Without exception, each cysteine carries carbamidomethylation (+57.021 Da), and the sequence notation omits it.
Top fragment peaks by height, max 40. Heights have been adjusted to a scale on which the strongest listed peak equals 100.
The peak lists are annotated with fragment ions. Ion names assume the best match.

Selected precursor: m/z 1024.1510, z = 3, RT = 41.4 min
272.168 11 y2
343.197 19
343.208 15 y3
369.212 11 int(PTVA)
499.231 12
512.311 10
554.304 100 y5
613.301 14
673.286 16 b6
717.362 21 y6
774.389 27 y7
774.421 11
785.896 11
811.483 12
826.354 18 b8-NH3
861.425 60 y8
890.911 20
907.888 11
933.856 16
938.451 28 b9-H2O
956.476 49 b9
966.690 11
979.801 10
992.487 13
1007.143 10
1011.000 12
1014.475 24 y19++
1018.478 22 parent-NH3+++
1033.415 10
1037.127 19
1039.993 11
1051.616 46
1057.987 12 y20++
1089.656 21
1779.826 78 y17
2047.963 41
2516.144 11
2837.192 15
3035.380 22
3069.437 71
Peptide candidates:
1. NLTNDDGLISTFPTVAQDGSYSGYPNAPR - probable
Modified residues: none
Precursor error: -0.1 ppm
Matched intensity: 52%
Backbone bonds with an ion: 10 of 28
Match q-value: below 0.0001
Protein: TonB-dependent receptor (CCNA_01042, A0A0H3C705)
Observed mass: 3069.431 Da

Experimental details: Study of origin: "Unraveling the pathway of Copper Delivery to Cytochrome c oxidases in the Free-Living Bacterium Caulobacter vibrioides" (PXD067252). Species sampled: Caulobacter vibrioides NA1000. Sample conditions: strain: NA1000; material: whole cells. Peptides were produced with trypsin as the protease. Acquisition instrument: timsTOF Pro.